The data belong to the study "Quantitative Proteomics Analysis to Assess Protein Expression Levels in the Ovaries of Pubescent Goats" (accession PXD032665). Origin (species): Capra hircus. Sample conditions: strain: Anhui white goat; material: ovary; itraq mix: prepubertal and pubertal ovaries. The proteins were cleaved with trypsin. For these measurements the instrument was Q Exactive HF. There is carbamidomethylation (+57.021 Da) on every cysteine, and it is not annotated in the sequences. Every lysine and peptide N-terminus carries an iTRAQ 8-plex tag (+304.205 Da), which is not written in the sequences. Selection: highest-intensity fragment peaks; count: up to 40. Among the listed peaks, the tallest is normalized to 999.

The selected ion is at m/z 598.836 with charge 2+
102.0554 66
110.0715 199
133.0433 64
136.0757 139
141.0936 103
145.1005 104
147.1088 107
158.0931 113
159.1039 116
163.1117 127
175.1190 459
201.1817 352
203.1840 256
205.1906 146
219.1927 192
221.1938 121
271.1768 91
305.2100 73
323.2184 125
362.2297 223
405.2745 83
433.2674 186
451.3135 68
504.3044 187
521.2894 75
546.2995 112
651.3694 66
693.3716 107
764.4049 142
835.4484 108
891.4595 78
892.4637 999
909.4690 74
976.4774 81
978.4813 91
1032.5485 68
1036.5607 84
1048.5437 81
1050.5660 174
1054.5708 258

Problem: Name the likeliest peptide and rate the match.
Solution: GAAFGGGSIR [99%]

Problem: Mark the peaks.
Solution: 158.0931 (y1-NH3), 175.1190 (y1), 271.1768 (y2-NH3), 305.2100 (cleaved tag), 362.2297 (b1), 405.2745 (a2), 433.2674 (b2), 504.3044 (b3), 546.2995 (y6), 651.3694 (b4), 693.3716 (y7), 764.4049 (y8), 835.4484 (y9), 891.4595 (b8-H2O), 909.4690 (b8)